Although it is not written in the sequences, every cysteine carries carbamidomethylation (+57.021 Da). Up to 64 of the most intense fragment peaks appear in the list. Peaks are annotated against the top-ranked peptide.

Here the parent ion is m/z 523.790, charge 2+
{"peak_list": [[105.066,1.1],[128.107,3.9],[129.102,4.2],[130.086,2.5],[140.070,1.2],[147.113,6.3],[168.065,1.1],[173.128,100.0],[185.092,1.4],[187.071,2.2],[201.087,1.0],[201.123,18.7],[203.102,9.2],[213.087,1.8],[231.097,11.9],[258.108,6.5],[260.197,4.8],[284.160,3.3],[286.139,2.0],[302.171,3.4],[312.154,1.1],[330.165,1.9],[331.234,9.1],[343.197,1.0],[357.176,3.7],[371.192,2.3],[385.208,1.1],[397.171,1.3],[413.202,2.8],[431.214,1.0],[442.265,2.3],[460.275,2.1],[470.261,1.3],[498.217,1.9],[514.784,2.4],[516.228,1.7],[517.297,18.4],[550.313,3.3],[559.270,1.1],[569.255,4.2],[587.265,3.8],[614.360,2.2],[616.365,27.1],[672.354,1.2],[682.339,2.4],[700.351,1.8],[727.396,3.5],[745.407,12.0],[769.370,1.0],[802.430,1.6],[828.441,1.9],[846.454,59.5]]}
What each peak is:
mz,ion
147.113,y1
260.197,y2
331.234,y3
460.275,y4
517.297,y5
616.365,y6
745.407,y7
846.454,y8
201.123,b2
302.171,b3
431.214,b4
129.102,y1-H2O
130.086,y1-NH3
442.265,y4-H2O
727.396,y7-H2O
828.441,y8-H2O
284.160,b3-H2O
413.202,b4-H2O
769.370,b8-H2O
173.128,a2
514.784,precursor-H2O^2+
187.071,int GE
201.087,int EA
203.102,int TE-CO
213.087,int TE-H2O
231.097,int TE
258.108,int GEA
286.139,int EVG
312.154,int TEV-H2O
330.165,int TEV
357.176,int VGEA
371.192,int GEAL
Sequence: SITEVGEALK
Probability: 0.99
Chemical formula: C45H79N11O17
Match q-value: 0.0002
Protein's organism: Homo sapiens
Precursor neutral mass: 1045.565 Da

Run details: The sample derives from Homo sapiens. Experimental condition: material: right atrium biopsy; clinical group: mitral valve regurgitation; fraction: 1. The protease used was trypsin. Measured on Q Exactive (HCD).